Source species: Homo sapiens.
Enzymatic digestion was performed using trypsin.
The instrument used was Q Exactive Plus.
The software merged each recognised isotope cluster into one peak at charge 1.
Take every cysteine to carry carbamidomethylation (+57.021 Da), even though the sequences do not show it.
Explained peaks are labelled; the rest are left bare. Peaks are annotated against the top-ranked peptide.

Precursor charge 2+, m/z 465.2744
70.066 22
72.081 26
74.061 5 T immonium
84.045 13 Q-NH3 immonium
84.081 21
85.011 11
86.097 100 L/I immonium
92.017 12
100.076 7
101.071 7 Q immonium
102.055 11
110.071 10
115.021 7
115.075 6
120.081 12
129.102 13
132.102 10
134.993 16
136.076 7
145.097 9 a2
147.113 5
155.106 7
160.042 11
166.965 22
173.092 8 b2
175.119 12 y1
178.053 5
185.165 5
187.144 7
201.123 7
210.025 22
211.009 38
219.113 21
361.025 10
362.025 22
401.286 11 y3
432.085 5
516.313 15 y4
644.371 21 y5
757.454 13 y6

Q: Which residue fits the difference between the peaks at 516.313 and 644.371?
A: The spacing of 128.058 matches glutamine (Q), whose residue mass is 128.059.

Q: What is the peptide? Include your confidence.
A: ATLQDIIR
Match confidence: firm

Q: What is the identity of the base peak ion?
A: m/z 86.097 corresponds to L/I immonium, i.e. the immonium ion of leucine or isoleucine.

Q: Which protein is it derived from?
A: Glycogen phosphorylase, brain form (PYGB, P11216), residues 303 to 310 (not unique: other genes encoding it, 3).

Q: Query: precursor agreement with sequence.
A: +0.1 ppm, based on a calculated m/z of 465.2744.

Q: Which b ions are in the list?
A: b2.